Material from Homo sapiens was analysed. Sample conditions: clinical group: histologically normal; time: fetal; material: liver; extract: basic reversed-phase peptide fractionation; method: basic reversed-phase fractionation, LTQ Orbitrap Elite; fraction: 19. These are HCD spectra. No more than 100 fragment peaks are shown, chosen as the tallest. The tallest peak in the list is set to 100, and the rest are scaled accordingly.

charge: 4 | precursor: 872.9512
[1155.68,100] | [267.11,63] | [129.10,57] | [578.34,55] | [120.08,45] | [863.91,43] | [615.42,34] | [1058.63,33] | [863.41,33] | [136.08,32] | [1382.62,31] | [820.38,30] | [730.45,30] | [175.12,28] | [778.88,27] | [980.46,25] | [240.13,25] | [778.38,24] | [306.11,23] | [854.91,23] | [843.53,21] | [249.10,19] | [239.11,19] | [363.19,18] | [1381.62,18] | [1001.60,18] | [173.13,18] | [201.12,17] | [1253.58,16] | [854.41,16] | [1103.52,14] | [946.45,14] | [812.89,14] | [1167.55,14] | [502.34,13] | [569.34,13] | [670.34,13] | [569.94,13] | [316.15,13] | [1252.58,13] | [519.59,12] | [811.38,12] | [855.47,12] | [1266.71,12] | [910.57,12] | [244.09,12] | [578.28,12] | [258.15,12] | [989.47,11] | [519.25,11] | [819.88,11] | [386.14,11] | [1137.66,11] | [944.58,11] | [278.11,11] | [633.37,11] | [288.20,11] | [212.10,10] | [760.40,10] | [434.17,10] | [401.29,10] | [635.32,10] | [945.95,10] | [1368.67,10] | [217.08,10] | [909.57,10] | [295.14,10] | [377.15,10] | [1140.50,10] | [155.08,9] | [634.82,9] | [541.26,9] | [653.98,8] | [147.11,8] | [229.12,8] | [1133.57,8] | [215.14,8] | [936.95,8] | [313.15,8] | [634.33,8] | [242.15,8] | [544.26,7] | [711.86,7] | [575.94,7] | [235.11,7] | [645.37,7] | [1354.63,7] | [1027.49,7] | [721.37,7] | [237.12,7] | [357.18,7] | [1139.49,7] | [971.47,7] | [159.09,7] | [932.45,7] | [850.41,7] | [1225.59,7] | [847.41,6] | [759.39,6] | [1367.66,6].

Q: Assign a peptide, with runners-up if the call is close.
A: HEPC[Carbamidomethyl]RPLHQLATDSTFSLDQPGGTLDLTLIR (very high, 99%)

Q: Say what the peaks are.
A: immonium F 120.08, int. PG 155.08, int. SL-CO 173.13, y1 175.12, int. SL 201.12, int. PGG 212.10, int. TL 215.14, int. TD 217.08, int. LD 229.12, int. FS 235.11, a2 239.11, int. QL 242.15, int. DQ 244.09, b2-H2O 249.10, b2 267.11, y2 288.20, int. PGGT 313.15, int. SLD 316.15, int. LDQ 357.18, y3 401.29, y4 502.34, b13^3+ 519.25, b13^3+ isotope 519.59, int. PGGTLD 541.26, y11-H2O^2+ 569.34, b9^2+ 578.28, y11^2+ 578.34, y5 615.42, y12-H2O^2+ 633.37, b10^2+ 634.82, b10^2+ isotope 635.32, b11^2+ 670.34, b12-H2O^2+ 711.86, y6 730.45, b13^2+ 778.38, b13^2+ isotope 778.88, b14-H2O^2+ 812.89, y7 843.53, b15-H2O^2+ 863.41, b15-NH3^2+ 863.91, b16-H2O^2+ 936.95, y8 944.58, b16^2+ 945.95, b16^2+ isotope 946.45, b17-H2O^2+ 980.46, b17^2+ 989.47, y9 1001.60, b8 1027.49, y10 1058.63, b19^2+ 1103.52, y11-H2O 1137.66, y11 1155.68, b20^2+ 1167.55, y12-NH3 1266.71

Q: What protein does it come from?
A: Transcription intermediary factor 1-beta (TRIM28, Q13263), residues 714 to 744.